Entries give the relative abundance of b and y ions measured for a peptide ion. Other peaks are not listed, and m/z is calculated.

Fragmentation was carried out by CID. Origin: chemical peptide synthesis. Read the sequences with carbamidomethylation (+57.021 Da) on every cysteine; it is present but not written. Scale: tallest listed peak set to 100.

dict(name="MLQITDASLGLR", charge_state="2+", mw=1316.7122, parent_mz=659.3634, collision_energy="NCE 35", m_z=[245.1318,288.2030,345.2245,366.2060,373.1904,416.7298,458.3085,473.2718,486.2745,537.3011,545.3406,587.3221,593.8431,616.3777,702.3491,731.4046,773.3862,832.4523,860.4182,945.5364,973.5023,1030.5238,1073.5950,1143.6078,1186.6790], relInt=[7,5,29,1,40,1,28,1,27,42,30,22,8,23,9,48,16,100,11,73,11,7,23,10,1], ion=["b2","y2","y3","y7 2+","b3","y8 2+","y4","y9 2+","b4","y10 2+","y5","b5","y11 2+","y6","b6","y7","b7","y8","b8","y9","b9","b10","y10","b11","y11"])

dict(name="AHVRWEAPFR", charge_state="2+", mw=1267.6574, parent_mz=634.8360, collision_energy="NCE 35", m_z=[209.1033,308.1717,310.1635,322.1874,390.2010,403.2032,419.2401,425.7196,464.2728,474.2459,481.2538,490.2773,530.7880,547.7802,599.3174,619.3198,650.3521,779.3947,805.3992,850.4318,947.4846,961.5002,1060.5687,1094.5530], relInt=[16,12,1,1,2,2,12,4,11,12,4,100,8,4,7,11,4,92,31,33,1,1,1,22], ion=["b2","b3","y5 2+","y2","b6 2+","y6 2+","y3","b7 2+","b4","b8 2+","y7 2+","y4","y8 2+","b9 2+","y9 2+","y5","b5","b6","y6","b7","b8","y7","y8","b9"])

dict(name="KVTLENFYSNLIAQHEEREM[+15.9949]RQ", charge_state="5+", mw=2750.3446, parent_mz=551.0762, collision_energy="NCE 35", m_z=[165.1128,228.1707,286.1761,290.1314,303.1775,329.2183,331.8188,343.1976,368.1819,377.5051,416.7318,420.1913,432.7032,442.3024,450.2129,497.2245,498.2635,519.2597,541.7795,557.2740,565.7540,571.3450,586.2847,586.9773,598.8010,629.7833,640.6391,655.3430,665.3019,685.3879,689.6619,711.8850,721.8439,727.6763,735.3566,770.6904,778.3859,811.4329,832.4564,835.4073,842.0677,864.3992,879.9623,944.4836,960.4551,993.4418,995.5197,1033.9893,1082.5516,1196.5946,1262.5979], relInt=[1,1,2,1,1,3,1,3,1,1,15,1,2,6,1,2,9,6,27,3,3,9,94,31,3,2,100,6,6,22,30,1,5,10,1,3,1,1,9,1,1,1,1,1,1,1,1,1,1,1,1], ion=["b3 2+","b2","b5 2+","y4 2+","y2","b3","y7 3+","b6 2+","y5 2+","y8 3+","b7 2+","y9 3+","y6 2+","b4","y3","y7 2+","b8 2+","y12 3+","b9 2+","y13 3+","y8 2+","b5","y14 3+","b15 3+","b10 2+","y9 2+","y15 3+","b11 2+","y10 2+","b6","y16 3+","b12 2+","y11 2+","y17 3+","y5","y18 3+","y12 2+","b14 2+","b7","y13 2+","y20 3+","y6","b15 2+","b16 2+","y15 2+","y7","b8","y16 2+","b9","b10","y20 2+"])

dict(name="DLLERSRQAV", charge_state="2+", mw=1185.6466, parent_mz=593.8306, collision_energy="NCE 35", m_z=[189.1234,229.1183,314.1767,317.1819,342.2024,358.7117,423.2330,435.7432,471.2449,473.2831,479.7751,499.7725,535.2911,536.3171,560.3151,627.3461,714.3781,716.4162,845.4588,870.4792,958.5428,998.5378,1069.5748,1071.6270], relInt=[1,5,1,1,2,15,1,8,3,3,6,6,14,100,8,3,1,1,1,2,1,1,1,1], ion=["y2","b2","b5 2+","y3","b3","y6 2+","y7 2+","b7 2+","b4","y4","y8 2+","b8 2+","b9 2+","y9 2+","y5","b5","b6","y6","y7","b7","y8","b8","b9","y9"])

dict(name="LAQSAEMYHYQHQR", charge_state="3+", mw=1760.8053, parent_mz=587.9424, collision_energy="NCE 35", m_z=[175.1190,185.1284,220.6219,303.1775,313.1870,366.1828,400.2191,434.7123,440.2365,471.2562,516.2344,516.2440,568.2950,581.7642,597.7661,600.2988,646.2855,661.7953,681.8040,725.3201,730.3248,731.3392,731.3583,789.3493,794.3541,824.8679,868.4172,894.4026,1031.4615,1031.4806,1162.5211,1194.5248], relInt=[1,6,1,1,5,1,3,4,2,3,7,7,3,11,1,1,28,1,17,98,1,3,3,100,2,32,1,1,1,1,1,1], ion=["y1","b2","y3 2+","y2","b3","y5 2+","b4","y6 2+","y3","b5","b9 2+","y7 2+","y4","y8 2+","b10 2+","b6","y9 2+","b11 2+","y10 2+","y11 2+","b12 2+","b7","y5","y12 2+","b13 2+","y13 2+","y6","b8","b9","y7","y8","b10"])